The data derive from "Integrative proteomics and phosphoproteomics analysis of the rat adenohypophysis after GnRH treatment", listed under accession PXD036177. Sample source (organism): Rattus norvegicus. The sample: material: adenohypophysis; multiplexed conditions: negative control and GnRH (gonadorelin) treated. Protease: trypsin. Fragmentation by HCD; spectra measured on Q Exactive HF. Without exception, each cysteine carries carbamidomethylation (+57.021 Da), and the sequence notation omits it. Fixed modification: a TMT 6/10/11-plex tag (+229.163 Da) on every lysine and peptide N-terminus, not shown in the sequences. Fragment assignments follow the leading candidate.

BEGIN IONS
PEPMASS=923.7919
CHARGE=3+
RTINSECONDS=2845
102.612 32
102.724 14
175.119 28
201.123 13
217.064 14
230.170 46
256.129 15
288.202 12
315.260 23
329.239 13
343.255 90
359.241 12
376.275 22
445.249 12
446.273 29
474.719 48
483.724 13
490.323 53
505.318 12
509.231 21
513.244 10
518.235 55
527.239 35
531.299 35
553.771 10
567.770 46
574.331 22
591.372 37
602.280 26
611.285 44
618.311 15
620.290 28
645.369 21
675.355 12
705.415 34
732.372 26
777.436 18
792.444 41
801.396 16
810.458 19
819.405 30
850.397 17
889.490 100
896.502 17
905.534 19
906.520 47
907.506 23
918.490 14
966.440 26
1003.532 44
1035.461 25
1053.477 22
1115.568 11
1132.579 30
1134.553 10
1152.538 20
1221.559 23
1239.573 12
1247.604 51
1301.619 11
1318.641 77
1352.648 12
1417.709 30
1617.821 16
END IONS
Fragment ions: {"175.119": "y1+", "201.123": "internal SL", "230.170": "cleaved tag", "288.202": "y2+", "329.239": "b1+", "359.241": "y3+", "445.249": "y8++", "446.273": "y4+", "531.299": "b3+", "574.331": "y5+", "645.369": "y6+", "675.355": "b5+", "732.372": "b6+", "792.444": "y7+", "801.396": "b7-H2O+", "819.405": "b7+", "889.490": "y8+", "966.440": "b8+", "1003.532": "y9+", "1035.461": "b9-H2O+", "1053.477": "b9+", "1132.579": "y10+", "1152.538": "b10+", "1221.559": "b11-H2O+", "1239.573": "b11+", "1247.604": "y11+", "1301.619": "y12-NH3+", "1318.641": "y12+", "1352.648": "b12+", "1417.709": "y13+", "1617.821": "y15+"}
Likeliest peptide: VSN[+0.9840]SGGSM[+15.9949]SVSLVADENPFAQSALR (confidence 98%)
Chemical formula: C113[13C]4H190N31[15N]O43S
Precursor mass error: +1.8 ppm
Intensity explained: 49%
Stretches of unproven order: S2-N3, S4-G5